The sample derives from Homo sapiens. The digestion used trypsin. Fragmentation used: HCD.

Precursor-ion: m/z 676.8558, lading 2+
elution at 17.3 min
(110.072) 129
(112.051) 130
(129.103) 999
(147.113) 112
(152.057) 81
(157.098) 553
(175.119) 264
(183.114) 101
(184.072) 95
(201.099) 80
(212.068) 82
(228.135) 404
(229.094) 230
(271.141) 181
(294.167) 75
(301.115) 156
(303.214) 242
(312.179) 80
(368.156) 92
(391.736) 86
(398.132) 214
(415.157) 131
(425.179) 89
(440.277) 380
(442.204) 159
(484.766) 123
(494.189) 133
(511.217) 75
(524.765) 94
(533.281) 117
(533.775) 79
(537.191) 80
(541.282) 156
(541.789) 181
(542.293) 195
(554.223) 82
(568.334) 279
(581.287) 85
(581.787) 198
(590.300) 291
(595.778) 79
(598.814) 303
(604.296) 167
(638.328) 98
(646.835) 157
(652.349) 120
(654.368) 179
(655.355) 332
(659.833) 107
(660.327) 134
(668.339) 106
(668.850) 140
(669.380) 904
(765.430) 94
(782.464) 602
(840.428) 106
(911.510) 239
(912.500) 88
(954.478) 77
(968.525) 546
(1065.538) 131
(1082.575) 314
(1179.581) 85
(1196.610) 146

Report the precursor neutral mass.
1351.697 Da, which is the difference m/z − 1.00728 multiplied by 2.

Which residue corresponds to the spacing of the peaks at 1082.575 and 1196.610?
The gap is 114.035, which matches asparagine (N), residue mass 114.043.

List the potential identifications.
[Carbamyl]-LNNGEITQHRK
ID confidence: 99%

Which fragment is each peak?
* 110.072 = imm H
* 129.103 = a1
* 147.113 = y1
* 157.098 = b1
* 201.099 = int NN-CO
* 229.094 = int NN
* 271.141 = b2
* 294.167 = int HR
* 301.115 = int NGE
* 303.214 = y2
* 368.156 = b3-NH3
* 391.736 = y6++
* 415.157 = int NNGE
* 425.179 = b4-NH3
* 440.277 = y3
* 442.204 = b4
* 484.766 = y8++
* 533.281 = y9-NH3++
* 541.789 = y9++
* 542.293 = y9++ 13C
* 554.223 = b5-NH3
* 568.334 = y4
* 590.300 = y10-NH3++
* 598.814 = y10++
* 652.349 = y5-NH3
* 668.339 = precursor-NH3++
* 669.380 = y5
* 765.430 = y6-NH3
* 782.464 = y6
* 911.510 = y7
* 968.525 = y8
* 1065.538 = y9-NH3
* 1082.575 = y9
* 1179.581 = y10-NH3
* 1196.610 = y10

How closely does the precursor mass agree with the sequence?
The calculated value is m/z 676.8551, and the resulting error is +1.0 ppm.

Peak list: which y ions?
y1, y2, y3, y4, y5, y6, y7, y8, y9 and y10.

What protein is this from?
C4b-binding protein alpha chain (C4BPA, P04003), residues 370 to 380.

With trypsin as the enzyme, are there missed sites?
Missed sites: 1, after R10.